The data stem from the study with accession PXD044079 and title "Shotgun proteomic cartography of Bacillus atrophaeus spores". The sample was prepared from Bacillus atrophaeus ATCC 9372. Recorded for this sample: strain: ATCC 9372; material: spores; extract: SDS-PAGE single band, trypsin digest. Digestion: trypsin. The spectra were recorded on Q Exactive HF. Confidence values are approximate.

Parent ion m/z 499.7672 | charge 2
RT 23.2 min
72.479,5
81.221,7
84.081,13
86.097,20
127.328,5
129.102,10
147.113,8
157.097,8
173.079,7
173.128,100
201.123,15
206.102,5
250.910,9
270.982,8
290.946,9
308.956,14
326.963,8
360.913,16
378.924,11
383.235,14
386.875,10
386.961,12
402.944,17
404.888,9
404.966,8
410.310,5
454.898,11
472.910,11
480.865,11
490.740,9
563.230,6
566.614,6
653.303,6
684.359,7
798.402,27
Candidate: SINSDVHVK
Estimated probability: 99%
Modified residues: none
Elemental formula: C42H71N13O15
Error: +0.6 ppm
Explained intensity: 48%
From protein: Thiamine/molybdopterin biosynthesis ThiF/MoeB-like protein (BATR1942_03495, A0ABN3Z9S9)
Residues: 91-99
Residues the ladder does not order: S1-I2, S4-V6, H7-V8
Assigned peaks:
immonium K-NH3	84.081
immonium L/I	86.097
y1-H2O	129.102
y1	147.113
a2	173.128
b2	201.123
y3	383.235
y6	684.359
y7	798.402